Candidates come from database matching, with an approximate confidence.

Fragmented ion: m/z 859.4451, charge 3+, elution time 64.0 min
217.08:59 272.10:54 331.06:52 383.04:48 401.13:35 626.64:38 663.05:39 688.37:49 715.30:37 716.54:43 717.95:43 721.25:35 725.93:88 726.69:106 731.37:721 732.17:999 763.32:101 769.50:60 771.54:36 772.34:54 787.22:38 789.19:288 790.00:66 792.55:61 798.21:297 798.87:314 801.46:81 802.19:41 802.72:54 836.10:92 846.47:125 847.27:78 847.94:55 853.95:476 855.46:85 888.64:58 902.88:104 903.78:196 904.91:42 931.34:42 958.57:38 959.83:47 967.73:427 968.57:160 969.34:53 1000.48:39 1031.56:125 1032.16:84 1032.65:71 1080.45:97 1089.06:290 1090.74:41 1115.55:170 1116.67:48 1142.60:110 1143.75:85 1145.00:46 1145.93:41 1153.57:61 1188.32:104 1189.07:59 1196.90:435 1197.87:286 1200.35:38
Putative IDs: {"AISENKELDDYRPEDISLSLLR": "confident, 99%"}
Theoretical neutral mass: 2575.3130 Da
Mass error: +0.2 ppm
Intensity explained: 41%
Cleavages seen: 11 of 21
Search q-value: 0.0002
Precursor neutral mass: 2575.313 Da
Assigned peaks:
731.37	y12++
1196.90	y20++
967.73	y16++
798.21	y20+++
789.19	y13++
1115.55	b10
1031.56	y17++
846.47	y14++
1142.60	y10
902.88	y15++
836.10	y21+++
1143.75	y10 iso1
801.46	y7
888.64	b15++
272.10	b3
772.34	b7
1116.67	b10 iso1
717.95	b12++
1000.48	b9

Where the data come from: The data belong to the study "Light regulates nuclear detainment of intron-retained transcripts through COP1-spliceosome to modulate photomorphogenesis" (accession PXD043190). The sample was prepared from Arabidopsis thaliana. Experimental condition: genotype: DCS6 overexpression (YFP tag); treatment: immunoprecipitation bait DCS6 (YFP tag). Proteins were proteolysed with trypsin. Instrument: Orbitrap Fusion, HCD. Expect fragment mass errors of up to 0.5 m/z.